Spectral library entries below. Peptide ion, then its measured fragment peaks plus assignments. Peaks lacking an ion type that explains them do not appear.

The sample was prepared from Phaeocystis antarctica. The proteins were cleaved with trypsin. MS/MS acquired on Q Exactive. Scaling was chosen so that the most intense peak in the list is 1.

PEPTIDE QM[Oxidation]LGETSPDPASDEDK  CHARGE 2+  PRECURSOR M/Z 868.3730
• 129.103 — 0.057 <y1-H2O>
• 147.113 — 0.057 <y1>
• 213.087 — 0.084 <int. PD>
• 259.075 — 0.366 <b2-NH3>
• 262.139 — 0.071 <y2>
• 276.102 — 0.275 <b2>
• 300.154 — 0.112 <int. LGE>
• 325.187 — 0.076 <b3-CH4SO>
• 372.158 — 0.327 <b3-NH3>
• 429.182 — 0.145 <b4-NH3>
• 593.241 — 0.156 <y5>
• 615.222 — 0.095 <int. PASDED>
• 761.331 — 1.000 <y7>
• 859.860 — 0.114 <precursor-NH3^2+>
• 957.404 — 0.108 <b9-H2O>
• 973.411 — 0.462 <y9>
• 1060.444 — 0.306 <y10>
• 1161.492 — 0.145 <y11>
• 1347.557 — 0.150 <y13>
Estimated probability: 99%